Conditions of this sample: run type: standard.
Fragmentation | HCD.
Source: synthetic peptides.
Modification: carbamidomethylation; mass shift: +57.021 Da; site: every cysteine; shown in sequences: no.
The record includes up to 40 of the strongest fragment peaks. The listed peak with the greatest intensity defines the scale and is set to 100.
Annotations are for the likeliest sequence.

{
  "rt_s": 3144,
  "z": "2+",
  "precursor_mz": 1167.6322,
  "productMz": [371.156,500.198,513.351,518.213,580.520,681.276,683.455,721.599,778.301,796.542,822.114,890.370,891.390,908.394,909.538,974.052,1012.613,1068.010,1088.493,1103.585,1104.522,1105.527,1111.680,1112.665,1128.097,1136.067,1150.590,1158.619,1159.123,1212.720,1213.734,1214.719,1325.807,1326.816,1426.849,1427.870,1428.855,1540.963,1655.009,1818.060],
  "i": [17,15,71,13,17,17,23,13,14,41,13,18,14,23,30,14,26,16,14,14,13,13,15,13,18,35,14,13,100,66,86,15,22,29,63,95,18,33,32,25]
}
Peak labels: 513.351 is y4+, 683.455 is y6+ +GI, 796.542 is y7+ +L, 1012.613 is y9+ +TD, 1111.680 is y10+ +V, 1212.720 is y11+ +T, 1325.807 is y12+ +I, 1426.849 is y13+ +T, 518.213 is b5+, 681.276 is b6+ +Y, 908.394 is b8+ +NI, 371.156 is b4-H2O+, 500.198 is b5-H2O+, 778.301 is b7-NH3+, 891.390 is b8-NH3+, 1104.522 is b10-H2O+, 1158.619 is p-H2O++, 1159.123 is p-NH3++, 1105.527 is b10-H2O+ isotope, 1326.816 is y12+ isotope
Peptide: ESTAEYNITITVTDLGIPRLK - confident
Modified residues: none; Molecular formula: C103H172N26O35; Measured neutral mass: 2333.250 Da